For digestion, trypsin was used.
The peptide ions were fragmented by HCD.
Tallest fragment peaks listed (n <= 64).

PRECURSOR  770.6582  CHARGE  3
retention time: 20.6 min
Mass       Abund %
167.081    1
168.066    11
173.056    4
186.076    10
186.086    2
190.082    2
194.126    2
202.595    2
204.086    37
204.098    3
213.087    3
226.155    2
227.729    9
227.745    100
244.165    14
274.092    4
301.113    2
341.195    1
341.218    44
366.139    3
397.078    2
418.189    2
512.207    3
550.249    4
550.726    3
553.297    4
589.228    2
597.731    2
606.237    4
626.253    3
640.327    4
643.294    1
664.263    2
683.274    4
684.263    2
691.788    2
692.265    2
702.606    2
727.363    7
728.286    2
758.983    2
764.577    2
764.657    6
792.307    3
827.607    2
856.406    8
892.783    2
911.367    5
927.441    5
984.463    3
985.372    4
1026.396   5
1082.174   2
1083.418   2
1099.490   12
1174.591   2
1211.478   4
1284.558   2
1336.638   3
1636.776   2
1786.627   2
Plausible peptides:
#1 ASSEHNGPMDGQN[+0.9840]GAESSPDPPK (near certain, 99%)
Monoisotopic mass: 2308.9502 Da; Precursor error: +1.1 ppm; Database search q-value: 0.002; Measured neutral mass: 2308.953 Da; Order not fixed by the main ion series: A1-H5, P8-M9, P19-D20, P22-K23
Fragment matches: 244.165 [y2], 341.218 [y3], 553.297 [y5], 640.327 [y6], 727.363 [y7], 856.406 [y8], 927.441 [y9], 984.463 [y10], 1099.490 [y11], 550.249 [y11^2+], 1284.558 [y13], 512.207 [b5], 626.253 [b6], 683.274 [b7], 911.367 [b9], 1026.396 [b10], 1083.418 [b11], 1211.478 [b12], 606.237 [b12^2+], 692.265 [b14^2+], 792.307 [b16^2+], 985.372 [b20^2+], 226.155 [y2-H2O], 691.788 [y14-NH3^2+], 597.731 [b12-NH3^2+], 764.657 [precursor-H2O^3+], 173.056 [DG internal], 186.086 [GQ internal], 213.087 [PD internal], 301.113 [DGQ internal]